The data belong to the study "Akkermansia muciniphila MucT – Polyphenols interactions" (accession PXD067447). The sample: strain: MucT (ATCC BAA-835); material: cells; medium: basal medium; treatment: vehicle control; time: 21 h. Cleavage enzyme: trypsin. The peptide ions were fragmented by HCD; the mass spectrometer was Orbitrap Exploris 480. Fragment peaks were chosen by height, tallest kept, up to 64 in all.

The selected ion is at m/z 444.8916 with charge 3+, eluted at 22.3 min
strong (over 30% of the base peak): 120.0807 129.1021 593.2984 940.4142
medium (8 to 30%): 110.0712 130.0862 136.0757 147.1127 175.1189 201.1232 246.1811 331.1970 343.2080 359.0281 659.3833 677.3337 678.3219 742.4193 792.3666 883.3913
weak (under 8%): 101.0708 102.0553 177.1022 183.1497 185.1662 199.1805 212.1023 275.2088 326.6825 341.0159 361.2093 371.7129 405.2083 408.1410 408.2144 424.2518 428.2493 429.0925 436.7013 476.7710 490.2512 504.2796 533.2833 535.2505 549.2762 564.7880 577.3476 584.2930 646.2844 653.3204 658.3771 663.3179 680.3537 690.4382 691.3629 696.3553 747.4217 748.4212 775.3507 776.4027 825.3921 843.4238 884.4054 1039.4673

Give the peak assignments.
147.1127 (y1 +K); 246.1811 (y2 +V); 361.2093 (y3 +D); 490.2512 (y4 +E); 653.3204 (y5 +Y); 564.7880 (y9^2); 593.2984 (y10^2 +G); 680.3537 (b6); 843.4238 (b7 +Y); 129.1021 (y1-H2O); 130.0862 (y1-NH3); 584.2930 (y10-H2O^2); 663.3179 (b6-NH3); 177.1022 (a2); 408.1410 (internal YED); 102.0553 (E immonium); 120.0807 (F immonium); 136.0757 (Y immonium)

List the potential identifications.
  FGTRFAYEDVK, probability 99%

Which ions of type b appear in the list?
b6 and b7.

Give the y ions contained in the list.
y1, y2, y3, y4, y5, y9 and y10.

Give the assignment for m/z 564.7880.
It is y9^2 at m/z 564.7880: the last 9 residues (TRFAYEDVK), charge 2+.